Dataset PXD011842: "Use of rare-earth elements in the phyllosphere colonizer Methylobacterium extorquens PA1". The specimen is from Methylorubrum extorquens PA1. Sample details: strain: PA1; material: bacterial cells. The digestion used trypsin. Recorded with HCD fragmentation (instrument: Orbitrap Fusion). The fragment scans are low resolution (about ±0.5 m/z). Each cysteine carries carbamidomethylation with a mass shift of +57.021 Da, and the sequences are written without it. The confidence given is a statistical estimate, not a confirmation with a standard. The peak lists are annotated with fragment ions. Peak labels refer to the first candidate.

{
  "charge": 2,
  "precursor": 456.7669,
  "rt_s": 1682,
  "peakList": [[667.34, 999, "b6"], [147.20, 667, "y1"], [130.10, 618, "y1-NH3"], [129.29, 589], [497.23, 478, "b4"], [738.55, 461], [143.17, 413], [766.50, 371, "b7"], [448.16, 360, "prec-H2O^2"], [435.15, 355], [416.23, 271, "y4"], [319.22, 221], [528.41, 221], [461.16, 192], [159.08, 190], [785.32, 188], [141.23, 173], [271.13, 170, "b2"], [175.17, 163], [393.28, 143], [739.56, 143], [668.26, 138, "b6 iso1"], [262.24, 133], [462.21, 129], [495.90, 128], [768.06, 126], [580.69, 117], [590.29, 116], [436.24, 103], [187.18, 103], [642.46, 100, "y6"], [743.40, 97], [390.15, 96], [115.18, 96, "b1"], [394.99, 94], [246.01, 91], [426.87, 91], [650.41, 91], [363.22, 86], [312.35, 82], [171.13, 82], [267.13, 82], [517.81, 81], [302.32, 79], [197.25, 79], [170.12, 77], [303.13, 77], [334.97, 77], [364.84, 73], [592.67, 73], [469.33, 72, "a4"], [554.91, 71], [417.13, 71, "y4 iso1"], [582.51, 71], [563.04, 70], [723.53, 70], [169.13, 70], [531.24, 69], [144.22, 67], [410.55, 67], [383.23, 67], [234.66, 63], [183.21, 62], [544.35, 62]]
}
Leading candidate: [+43.0058]-ARPELGVK, 0.80
Neutral mass: 911.519 Da